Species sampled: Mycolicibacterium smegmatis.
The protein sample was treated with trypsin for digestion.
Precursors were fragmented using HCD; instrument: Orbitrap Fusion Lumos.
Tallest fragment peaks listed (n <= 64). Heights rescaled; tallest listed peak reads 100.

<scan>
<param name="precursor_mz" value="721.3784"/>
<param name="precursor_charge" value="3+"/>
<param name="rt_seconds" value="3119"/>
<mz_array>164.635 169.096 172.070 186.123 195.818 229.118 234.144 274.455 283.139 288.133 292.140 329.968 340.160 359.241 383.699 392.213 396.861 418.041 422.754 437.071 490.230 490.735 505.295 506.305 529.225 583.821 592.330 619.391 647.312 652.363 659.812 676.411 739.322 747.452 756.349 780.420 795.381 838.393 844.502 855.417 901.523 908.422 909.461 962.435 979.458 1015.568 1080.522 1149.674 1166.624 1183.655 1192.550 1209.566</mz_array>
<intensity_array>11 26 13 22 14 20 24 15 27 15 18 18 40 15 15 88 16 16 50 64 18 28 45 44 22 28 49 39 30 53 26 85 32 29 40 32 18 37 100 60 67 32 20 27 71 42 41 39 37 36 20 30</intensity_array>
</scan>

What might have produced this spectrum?
KQDQFFNAPANGPAGIFLAR
Confidence in the match: 0.99

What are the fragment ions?
y3 +LAR 359.241
y4 +F 506.305
y5 +I 619.391
y6 +G 676.411
y7 +A 747.452
y8 +P 844.502
y8 2+ 422.754
y9 +G 901.523
y10 +N 1015.568
y12 +PA 1183.655
y12 2+ 592.330
b5 647.312
b7 +FN 908.422
b8 +A 979.458
b8 2+ 490.230
b12 2+ 659.812
y12-NH3 1166.624
y12-NH3 2+ 583.821
b8-NH3 962.435
AP internal 169.096
NG internal 172.070
NAP internal 283.139
PANG internal 340.160
Probable second peptide in the scan: LGEDNINVVEGNEQFISASK [z=3] - y2 234.144, y4 392.213, y5 505.295, b5 529.225, y6 652.363, b7 756.349, y7 780.420, b8 855.417, y8 909.461, y10 1080.522, y11 1209.566